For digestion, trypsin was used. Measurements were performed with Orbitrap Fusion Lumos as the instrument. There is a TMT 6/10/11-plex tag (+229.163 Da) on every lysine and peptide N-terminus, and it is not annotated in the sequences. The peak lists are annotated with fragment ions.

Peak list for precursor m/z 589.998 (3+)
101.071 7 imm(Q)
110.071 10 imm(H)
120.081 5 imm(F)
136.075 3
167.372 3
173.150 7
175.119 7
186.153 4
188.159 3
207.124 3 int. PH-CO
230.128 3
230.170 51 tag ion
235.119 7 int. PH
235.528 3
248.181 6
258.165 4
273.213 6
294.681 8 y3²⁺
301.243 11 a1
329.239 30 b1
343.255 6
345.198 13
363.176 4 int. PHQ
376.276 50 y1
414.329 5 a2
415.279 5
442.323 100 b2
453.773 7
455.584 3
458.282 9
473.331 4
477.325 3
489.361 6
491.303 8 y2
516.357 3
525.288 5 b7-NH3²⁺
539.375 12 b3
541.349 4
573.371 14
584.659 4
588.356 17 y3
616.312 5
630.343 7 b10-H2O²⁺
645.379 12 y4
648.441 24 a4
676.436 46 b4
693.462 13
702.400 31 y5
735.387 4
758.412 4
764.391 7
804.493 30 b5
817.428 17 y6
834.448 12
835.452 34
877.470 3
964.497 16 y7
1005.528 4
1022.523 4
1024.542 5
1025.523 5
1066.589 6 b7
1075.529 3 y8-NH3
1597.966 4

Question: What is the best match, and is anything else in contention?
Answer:
1. VIPHQFDGGPDK - 99%

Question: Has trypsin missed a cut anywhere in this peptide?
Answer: Missed sites: 0.

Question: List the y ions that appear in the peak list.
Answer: y1, y2, y3, y4, y5, y6 and y7.